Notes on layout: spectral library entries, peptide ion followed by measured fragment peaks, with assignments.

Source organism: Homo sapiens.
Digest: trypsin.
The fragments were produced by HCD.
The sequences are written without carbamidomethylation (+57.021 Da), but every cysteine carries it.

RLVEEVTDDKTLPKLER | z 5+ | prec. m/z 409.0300
102.055 45 Imm-E
110.070 6
120.081 34
123.453 5
129.102 49
130.050 10
145.097 5
149.023 46
157.108 19 y1-H2O
167.034 10
173.128 17 VT-CO internal
175.119 20 y1
183.113 32 VT-H2O internal
183.148 6
185.165 20
189.089 6
201.124 33 VT internal
205.081 6
214.143 20
226.156 5 PK internal
241.081 10
242.197 45 a2
270.192 100 b2
290.910 7
294.144 7
306.919 7
308.920 6
321.700 41 y5 2+
341.266 43 a3
349.923 9
367.219 8 y9 3+
367.556 9 y9 3+ isotope
367.888 10 y9 3+ 2nd isotope
367.933 10
369.261 92 b3
417.244 19 y3
439.246 71 y11 3+
466.746 6
472.268 24 y12 3+
492.812 8 y8 2+
493.842 22
498.303 52 b4
509.277 25
509.612 32
515.279 6 y13 3+
545.338 10 y4
546.284 18
550.325 36 y9 2+
552.294 32
555.267 6
575.329 8
599.340 9
604.364 22
607.840 33 y10 2+
627.348 33 b5
642.391 65 y5
649.864 6
658.366 74 y11 2+
707.902 6 y12 2+
755.477 19 y6
843.141 6
856.513 7 y7
1183.414 6
1696.537 7
Est. probability: 99%

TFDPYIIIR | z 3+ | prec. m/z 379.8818
102.056 3
102.128 6
110.072 3
112.087 2 Imm-R-NH3
115.087 5
116.071 6
119.049 4
120.081 19 Imm-F
129.102 2
136.076 87 Imm-Y
147.113 4
156.113 6
158.092 6 y1-NH3
160.043 4
173.081 6
175.111 2
175.119 46 y1
185.093 6 DP-CO internal
196.061 4
196.144 3
199.181 17 II-CO internal
201.147 3 y3 2+
213.087 8 DP internal
217.108 5
221.129 20 a2
227.176 9 II internal
230.114 2
233.129 28 PY-CO internal
245.092 4
249.123 9 b2
261.124 15 PY internal
263.103 3 FD internal
268.141 6
271.177 18 y2-NH3
273.087 3
288.203 44 y2
298.639 4
310.176 2
315.111 4
322.187 2
323.623 6
328.132 2
339.171 4
346.140 4 b3-H2O
348.155 5
364.151 26 b3
367.165 2
376.150 6 DPY internal
384.260 6 y3-NH3
388.151 12
398.251 5
401.288 100 y3
424.266 3
443.192 2 b4-H2O
461.203 12 b4
470.179 4
479.185 4
482.193 7
496.253 7
514.372 38 y4
533.156 2
596.271 3 a5
624.266 7 b5
677.434 4 y5
Est. probability: 99%